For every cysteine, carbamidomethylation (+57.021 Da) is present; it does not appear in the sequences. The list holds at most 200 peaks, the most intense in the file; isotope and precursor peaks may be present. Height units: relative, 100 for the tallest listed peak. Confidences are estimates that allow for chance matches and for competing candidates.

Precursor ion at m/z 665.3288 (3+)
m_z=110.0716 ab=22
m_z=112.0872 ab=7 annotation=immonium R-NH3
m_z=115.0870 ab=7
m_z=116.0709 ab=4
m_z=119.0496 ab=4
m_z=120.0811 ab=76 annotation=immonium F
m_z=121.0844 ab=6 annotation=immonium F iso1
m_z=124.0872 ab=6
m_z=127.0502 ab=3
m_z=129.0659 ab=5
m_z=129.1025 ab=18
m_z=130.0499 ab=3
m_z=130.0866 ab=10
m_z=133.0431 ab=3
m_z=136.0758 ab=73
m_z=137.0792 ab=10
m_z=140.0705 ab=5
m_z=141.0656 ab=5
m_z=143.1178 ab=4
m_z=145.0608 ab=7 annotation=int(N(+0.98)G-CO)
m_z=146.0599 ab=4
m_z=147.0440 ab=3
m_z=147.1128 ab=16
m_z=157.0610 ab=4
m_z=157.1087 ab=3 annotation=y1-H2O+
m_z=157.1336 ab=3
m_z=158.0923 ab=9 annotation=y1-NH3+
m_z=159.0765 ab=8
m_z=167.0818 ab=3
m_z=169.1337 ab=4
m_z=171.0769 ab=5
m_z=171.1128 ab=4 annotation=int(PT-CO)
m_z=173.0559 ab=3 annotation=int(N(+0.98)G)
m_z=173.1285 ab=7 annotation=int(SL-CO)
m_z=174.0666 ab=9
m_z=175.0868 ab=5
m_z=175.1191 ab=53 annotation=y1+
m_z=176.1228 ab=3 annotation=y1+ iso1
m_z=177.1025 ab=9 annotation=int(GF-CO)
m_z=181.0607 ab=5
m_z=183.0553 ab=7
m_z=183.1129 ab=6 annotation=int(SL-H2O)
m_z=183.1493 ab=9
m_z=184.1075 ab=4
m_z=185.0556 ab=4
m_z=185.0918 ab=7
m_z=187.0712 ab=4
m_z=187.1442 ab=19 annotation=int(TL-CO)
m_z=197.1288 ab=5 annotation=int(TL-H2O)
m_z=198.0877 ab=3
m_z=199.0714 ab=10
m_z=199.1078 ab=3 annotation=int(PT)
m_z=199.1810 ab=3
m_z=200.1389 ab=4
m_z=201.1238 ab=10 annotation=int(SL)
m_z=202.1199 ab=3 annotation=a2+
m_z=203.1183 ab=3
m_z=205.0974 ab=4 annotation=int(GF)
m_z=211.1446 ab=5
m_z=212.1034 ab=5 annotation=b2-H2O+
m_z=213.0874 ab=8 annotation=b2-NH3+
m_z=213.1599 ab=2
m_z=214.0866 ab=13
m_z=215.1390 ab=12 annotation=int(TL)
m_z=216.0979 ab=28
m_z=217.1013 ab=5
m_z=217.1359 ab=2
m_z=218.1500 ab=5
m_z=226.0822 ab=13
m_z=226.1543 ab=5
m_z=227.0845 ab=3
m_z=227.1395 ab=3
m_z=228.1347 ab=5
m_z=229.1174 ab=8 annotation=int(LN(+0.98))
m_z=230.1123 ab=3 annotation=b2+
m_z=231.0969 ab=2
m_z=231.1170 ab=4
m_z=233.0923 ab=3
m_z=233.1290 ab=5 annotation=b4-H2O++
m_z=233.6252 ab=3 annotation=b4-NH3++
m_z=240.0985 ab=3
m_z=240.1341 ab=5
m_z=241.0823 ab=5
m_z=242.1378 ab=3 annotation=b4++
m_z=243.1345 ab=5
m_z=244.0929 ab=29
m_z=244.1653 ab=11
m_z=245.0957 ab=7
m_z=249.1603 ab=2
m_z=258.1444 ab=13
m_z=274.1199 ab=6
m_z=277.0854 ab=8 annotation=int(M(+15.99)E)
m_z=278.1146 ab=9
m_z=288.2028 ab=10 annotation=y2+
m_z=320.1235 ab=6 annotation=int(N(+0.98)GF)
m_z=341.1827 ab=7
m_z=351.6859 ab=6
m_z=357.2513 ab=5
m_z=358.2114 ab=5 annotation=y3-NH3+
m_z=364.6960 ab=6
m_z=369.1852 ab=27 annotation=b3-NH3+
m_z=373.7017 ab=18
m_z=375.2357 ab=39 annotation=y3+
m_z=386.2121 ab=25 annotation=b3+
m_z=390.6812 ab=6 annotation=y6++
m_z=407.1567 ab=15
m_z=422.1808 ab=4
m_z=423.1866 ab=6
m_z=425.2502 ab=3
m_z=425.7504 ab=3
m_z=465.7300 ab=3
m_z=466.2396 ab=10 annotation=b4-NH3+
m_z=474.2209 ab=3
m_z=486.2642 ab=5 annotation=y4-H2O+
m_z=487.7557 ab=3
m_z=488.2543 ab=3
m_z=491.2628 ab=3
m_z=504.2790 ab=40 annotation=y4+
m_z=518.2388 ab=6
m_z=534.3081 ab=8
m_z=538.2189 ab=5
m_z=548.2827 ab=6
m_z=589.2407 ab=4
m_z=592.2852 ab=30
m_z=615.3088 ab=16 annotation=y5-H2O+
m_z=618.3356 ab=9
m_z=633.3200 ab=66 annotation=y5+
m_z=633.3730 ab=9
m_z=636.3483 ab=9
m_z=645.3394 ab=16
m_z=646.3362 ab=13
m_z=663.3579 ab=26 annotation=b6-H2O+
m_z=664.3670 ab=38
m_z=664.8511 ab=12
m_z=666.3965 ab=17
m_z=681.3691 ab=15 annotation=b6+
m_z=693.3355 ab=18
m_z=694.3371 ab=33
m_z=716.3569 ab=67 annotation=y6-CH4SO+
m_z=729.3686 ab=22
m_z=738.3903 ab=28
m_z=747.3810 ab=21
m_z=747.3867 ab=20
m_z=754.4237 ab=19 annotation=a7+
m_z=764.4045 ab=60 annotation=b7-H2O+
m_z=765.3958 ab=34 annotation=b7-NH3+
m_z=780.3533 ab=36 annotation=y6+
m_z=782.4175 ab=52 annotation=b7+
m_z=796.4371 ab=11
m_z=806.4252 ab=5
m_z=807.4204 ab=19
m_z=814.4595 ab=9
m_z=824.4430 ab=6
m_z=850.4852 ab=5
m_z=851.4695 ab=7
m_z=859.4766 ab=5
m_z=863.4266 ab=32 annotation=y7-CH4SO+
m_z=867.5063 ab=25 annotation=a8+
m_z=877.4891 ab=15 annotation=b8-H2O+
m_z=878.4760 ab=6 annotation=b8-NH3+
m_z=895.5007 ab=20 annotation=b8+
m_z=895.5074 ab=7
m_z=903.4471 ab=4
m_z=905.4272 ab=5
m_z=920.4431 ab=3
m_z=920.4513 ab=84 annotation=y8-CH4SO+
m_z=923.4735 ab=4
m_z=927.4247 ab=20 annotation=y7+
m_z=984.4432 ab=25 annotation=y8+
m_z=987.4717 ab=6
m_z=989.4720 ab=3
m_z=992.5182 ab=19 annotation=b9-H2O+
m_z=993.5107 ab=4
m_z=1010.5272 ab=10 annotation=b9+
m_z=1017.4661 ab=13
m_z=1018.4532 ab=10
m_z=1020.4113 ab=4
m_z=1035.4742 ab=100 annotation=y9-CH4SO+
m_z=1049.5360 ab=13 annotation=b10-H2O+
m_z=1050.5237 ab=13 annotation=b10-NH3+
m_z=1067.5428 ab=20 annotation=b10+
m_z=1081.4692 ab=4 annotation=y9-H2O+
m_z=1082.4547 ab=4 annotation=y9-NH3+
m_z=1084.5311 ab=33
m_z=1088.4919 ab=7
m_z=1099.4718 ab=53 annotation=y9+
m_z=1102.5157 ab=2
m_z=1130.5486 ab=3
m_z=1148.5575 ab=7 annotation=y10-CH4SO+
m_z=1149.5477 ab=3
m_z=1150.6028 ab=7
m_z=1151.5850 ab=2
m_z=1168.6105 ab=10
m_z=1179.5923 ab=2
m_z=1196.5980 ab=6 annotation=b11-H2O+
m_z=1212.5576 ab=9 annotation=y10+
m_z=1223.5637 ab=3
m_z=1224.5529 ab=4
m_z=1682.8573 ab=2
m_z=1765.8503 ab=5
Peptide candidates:
#1 QTRPPTTLN(+0.98)GFM(+15.99)EESLR, probability 99%
Chemical formula: C84H136N24O30S | Theoretical neutral mass: 1992.9575 Da | Bonds covered: 14 of 16 | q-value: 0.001 | Neutral mass: 1992.965 Da | Order not fixed by the main ion series: Q1-T2, P5-T6

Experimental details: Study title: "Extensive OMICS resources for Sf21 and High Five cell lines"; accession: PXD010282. Species in the dataset: Spodoptera frugiperda and Trichoplusia ni. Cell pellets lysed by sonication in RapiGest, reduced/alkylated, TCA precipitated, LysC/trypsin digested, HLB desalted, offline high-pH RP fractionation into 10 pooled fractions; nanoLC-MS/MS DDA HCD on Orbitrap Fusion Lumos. Sample conditions: strain: Sf21; material: cells; extract: tryptic peptides, high pH reversed-phase prefractionated; method: MaxQuant Andromeda peak list, HCD FTMS. Proteins were proteolysed with trypsin. Fragments with a clear isotope pattern were recalculated as singly charged ions.